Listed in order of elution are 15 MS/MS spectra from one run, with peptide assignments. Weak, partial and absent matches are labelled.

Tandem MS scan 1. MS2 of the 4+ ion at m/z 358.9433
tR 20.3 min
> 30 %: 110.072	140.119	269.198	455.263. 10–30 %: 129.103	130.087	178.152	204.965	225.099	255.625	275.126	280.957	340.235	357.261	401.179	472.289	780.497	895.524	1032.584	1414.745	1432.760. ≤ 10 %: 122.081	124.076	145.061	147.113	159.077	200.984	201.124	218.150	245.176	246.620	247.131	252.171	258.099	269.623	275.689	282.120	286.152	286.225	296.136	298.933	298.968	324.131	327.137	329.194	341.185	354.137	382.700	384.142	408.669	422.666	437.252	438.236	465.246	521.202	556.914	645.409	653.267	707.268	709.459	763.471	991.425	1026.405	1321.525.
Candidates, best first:
- REDHDKRRHLA 0.90
Assignments:
imm(H)	110.072
b4(2+)	269.623
b2	286.152
b5(2+)	327.137
b3	401.179
b5	653.267
y6-NH3	763.471
y6	780.497
y7	895.524
y8	1032.584
parent	1432.760

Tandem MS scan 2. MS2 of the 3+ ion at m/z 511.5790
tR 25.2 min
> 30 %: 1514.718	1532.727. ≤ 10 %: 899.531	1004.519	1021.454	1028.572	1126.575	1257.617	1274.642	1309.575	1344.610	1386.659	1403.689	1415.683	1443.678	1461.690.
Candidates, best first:
- EEMDERRRQNVA 0.90
Assignments:
y7	899.531
y8	1028.572
y9-NH3	1126.575
y10-NH3	1257.617
y10	1274.642
b10	1344.610
y11-NH3	1386.659
y11	1403.689
a11	1415.683
b11	1443.678
parent	1532.727

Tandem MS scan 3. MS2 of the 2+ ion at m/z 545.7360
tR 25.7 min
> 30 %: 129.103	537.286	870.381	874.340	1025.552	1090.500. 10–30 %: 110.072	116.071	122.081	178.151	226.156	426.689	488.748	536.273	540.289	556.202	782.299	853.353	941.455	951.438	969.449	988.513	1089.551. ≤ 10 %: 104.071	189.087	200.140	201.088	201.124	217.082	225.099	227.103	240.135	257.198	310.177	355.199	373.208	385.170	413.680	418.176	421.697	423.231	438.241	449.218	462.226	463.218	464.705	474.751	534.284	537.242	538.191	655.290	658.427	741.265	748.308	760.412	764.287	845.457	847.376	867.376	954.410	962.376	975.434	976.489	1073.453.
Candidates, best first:
- KEMEHNTVC 0.95
Assignments:
imm(H)	110.072
b2-H2O	240.135
b6(2+)	385.170
y4-H2O	418.176
b7-H2O(2+)	426.689
b5	655.290
b7-NH3	853.353
b7	870.381
a8	941.455
b8-H2O	951.438
y8	962.376
b8	969.449

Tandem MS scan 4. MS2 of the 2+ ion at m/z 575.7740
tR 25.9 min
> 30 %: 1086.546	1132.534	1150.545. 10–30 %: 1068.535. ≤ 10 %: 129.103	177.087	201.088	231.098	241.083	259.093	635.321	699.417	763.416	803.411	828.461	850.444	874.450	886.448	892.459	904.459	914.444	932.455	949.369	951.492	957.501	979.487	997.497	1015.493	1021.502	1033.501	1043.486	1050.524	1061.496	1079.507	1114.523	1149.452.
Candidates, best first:
- EEEKRM(ox)LEA 0.90
Assignments:
y2-H2O	201.088
a2	231.098
b2-H2O	241.083
b2	259.093
y5	635.321
y6-CH4SO	699.417
y6	763.416
y7-CH4SO	828.461
y7-H2O	874.450
y7	892.459
a7	904.459
b7-H2O	914.444
b7	932.455
y8-CH4SO	957.501
b8-CH4SO	997.497
y8	1021.502
a8	1033.501
b8-H2O	1043.486
b8	1061.496
parent	1150.545

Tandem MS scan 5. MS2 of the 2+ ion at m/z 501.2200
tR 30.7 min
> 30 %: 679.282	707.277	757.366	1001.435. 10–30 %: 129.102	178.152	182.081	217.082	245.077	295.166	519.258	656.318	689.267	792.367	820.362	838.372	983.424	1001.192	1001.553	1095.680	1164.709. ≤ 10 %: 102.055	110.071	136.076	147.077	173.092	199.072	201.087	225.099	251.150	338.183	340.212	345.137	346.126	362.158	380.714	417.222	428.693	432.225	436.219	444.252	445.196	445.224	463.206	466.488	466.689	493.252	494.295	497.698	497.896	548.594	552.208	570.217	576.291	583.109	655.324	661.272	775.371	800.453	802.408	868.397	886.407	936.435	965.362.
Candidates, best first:
- DETHSHIY 0.99
Assignments:
imm(E)	102.055
imm(H)	110.071
imm(Y)	136.076
y1	182.081
a2	217.082
int(HS)	225.099
b2	245.077
int(HI)	251.150
y2	295.166
int(SHI)	338.183
b6-H2O(2+)	345.137
b3	346.126
int(HSH)	362.158
y3	432.225
int(THSH)	463.206
y4	519.258
b5-H2O	552.208
b5	570.217
y5	656.318
a6	679.282
b6-H2O	689.267
b6	707.277
y6	757.366
a7	792.367
b7	820.362
y7-H2O	868.397
y7	886.407
parent	1001.435

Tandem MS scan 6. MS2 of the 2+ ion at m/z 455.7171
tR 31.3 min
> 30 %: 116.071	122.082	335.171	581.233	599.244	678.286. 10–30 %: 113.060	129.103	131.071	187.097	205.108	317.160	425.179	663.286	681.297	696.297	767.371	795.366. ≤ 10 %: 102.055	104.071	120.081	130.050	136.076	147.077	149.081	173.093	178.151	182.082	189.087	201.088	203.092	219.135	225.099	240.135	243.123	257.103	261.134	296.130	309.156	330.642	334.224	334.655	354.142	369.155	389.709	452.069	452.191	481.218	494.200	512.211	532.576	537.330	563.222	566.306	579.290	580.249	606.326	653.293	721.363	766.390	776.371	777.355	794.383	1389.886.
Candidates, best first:
- SEHASSPVP 0.98
Assignments:
imm(E)	102.055
y1	116.071
a2	189.087
b3	354.142
b4	425.179
b5-H2O	494.200
b5	512.211
b6-H2O	581.233
b6	599.244
b7-H2O	678.286
b7	696.297
a8	767.371
b8-H2O	777.355
b8	795.366

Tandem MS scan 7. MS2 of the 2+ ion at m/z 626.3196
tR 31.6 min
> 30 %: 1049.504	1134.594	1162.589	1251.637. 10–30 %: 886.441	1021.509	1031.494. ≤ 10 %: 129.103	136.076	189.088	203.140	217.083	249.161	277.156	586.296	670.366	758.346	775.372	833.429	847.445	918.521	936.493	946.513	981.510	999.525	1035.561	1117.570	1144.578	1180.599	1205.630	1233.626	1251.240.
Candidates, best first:
- SEVNRGDKYIA 0.99
Assignments:
imm(Y)	136.076
a2	189.088
y2	203.140
b2	217.083
int(YI-CO)	249.161
int(YI)	277.156
b5	586.296
b7	758.346
b8	886.441
y8	936.493
a9	1021.509
b9-H2O	1031.494
y9	1035.561
b9	1049.504
a10	1134.594
b10-H2O	1144.578
b10	1162.589
parent	1251.637

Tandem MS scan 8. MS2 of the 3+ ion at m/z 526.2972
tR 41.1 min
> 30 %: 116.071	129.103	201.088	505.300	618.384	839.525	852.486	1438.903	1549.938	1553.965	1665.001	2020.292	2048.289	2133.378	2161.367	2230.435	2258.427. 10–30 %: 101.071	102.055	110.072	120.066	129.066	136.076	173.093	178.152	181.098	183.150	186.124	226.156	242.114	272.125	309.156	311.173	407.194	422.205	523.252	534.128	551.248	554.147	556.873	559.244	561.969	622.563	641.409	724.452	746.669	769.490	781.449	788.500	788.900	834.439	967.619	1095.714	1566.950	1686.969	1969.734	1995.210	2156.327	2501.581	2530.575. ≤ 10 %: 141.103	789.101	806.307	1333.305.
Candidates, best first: unassigned

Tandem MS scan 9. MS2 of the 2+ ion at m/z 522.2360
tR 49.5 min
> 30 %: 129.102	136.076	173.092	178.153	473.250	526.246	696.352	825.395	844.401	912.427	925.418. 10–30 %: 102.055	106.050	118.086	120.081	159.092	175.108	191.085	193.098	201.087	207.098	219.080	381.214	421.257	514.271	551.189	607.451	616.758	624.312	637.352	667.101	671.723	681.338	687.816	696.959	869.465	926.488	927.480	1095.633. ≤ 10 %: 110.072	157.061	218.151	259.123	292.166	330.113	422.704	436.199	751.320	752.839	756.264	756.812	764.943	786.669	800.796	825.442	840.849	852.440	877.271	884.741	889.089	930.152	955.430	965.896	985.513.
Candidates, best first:
- MSEGLGMRY 0.95
Assignments:
imm(E)	102.055
imm(Y)	136.076
a2	191.085
b2	219.080
b3-H2O	330.113
y4	526.246
y6	696.352
y7	825.395
y8	912.427

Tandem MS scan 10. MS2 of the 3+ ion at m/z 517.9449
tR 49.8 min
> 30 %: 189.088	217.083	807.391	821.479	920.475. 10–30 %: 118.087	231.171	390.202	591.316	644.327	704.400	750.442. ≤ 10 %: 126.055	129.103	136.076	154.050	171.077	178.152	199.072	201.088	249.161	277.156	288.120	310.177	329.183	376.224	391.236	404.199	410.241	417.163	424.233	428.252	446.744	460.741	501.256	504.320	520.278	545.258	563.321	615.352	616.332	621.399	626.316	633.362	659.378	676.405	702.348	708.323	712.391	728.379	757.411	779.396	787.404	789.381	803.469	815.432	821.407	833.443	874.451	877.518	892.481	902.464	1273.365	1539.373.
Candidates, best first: not identified

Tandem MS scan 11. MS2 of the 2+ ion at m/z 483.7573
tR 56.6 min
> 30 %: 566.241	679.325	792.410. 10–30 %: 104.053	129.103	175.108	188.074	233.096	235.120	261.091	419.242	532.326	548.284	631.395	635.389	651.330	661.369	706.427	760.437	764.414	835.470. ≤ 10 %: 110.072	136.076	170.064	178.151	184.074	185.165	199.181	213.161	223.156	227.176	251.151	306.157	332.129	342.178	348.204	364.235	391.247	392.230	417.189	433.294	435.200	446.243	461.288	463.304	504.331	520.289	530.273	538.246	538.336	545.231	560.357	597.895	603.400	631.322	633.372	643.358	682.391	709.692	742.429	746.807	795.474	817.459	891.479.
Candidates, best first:
- MEAPHIIVG 0.99
Assignments:
imm(M)	104.053
imm(H)	110.072
y2	175.108
int(IV-CO)	185.165
int(II-CO)	199.181
int(IV)	213.161
int(HI-CO)	223.156
int(II)	227.176
a2	233.096
int(PH)	235.120
int(HI)	251.151
b2	261.091
int(APH)	306.157
b3	332.129
int(PHI)	348.204
int(HII)	364.235
int(APHI)	419.242
int(EAPH)	435.200
b8(2+)	446.243
int(PHII)	461.288
int(HIIV)	463.304
a5	538.246
y5	538.336
int(PHIIV)	560.357
b5	566.241
y6	635.389
a6	651.330
b6	679.325
y7	706.427
a7	764.414
b7	792.410
y8-H2O	817.459
y8	835.470
b8	891.479

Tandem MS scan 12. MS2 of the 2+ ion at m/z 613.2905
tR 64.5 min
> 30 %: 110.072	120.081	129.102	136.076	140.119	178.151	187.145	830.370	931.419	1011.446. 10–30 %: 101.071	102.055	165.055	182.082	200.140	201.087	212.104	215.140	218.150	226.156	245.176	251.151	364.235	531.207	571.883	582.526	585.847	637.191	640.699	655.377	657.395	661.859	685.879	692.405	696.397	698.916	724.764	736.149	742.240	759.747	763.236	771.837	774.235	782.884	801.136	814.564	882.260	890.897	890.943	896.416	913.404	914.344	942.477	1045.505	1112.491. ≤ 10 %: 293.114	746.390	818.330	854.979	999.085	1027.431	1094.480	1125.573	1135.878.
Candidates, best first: none found

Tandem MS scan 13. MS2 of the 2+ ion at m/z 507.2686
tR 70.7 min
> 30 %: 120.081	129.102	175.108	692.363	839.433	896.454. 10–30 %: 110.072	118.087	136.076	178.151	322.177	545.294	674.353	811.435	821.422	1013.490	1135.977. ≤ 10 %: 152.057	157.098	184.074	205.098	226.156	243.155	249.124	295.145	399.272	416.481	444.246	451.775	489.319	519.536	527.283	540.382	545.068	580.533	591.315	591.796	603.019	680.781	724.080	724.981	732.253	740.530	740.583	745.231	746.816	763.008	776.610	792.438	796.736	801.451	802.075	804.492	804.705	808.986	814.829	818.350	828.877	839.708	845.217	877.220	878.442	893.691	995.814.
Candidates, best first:
- KSIDTFFGV 0.95
Assignments:
y1	118.087
imm(F)	120.081
y2-H2O	157.098
y2	175.108
int(FG)	205.098
int(TF)	249.124
int(FF)	295.145
y3	322.177
b4	444.246
b5-H2O	527.283
b5	545.294
b6-H2O	674.353
b6	692.363
a7	811.435
b7-H2O	821.422
b7	839.433
b8-H2O	878.442
b8	896.454

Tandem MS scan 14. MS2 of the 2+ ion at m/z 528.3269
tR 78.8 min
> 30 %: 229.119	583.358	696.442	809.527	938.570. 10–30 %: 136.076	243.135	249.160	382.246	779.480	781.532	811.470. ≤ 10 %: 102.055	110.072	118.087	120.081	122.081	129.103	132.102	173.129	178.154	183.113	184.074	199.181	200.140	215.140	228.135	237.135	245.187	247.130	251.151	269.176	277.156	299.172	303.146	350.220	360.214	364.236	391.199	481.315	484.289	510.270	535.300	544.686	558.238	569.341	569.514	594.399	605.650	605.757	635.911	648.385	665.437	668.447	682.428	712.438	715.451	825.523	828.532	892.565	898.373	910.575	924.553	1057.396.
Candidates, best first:
- VQKQVLDLL 0.95
Assignments:
y1	132.102
a2	200.140
b2	228.135
y2	245.187
y3	360.214
b4	484.289
b5	583.358
a6	668.447
b6	696.442
b7	811.470
b8	924.553
y8-H2O	938.570

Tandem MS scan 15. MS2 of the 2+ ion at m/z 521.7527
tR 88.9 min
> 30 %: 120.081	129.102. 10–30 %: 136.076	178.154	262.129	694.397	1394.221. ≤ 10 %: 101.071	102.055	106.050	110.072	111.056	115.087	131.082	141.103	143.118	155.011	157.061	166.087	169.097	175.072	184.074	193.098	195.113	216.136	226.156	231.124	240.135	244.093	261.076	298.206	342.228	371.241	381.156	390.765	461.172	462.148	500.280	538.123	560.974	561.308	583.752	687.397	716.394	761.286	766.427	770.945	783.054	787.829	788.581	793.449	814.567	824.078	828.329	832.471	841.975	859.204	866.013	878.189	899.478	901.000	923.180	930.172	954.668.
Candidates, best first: unassigned

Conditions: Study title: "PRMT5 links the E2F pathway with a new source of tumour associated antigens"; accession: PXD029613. Organism of origin: Homo sapiens. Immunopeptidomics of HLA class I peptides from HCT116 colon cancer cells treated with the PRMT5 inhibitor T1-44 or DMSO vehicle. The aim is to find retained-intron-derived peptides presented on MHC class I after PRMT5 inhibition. Sample conditions: strain: HCT116; material: colon cancer cells. No protease was added before measurement. Measured on Orbitrap Fusion Lumos.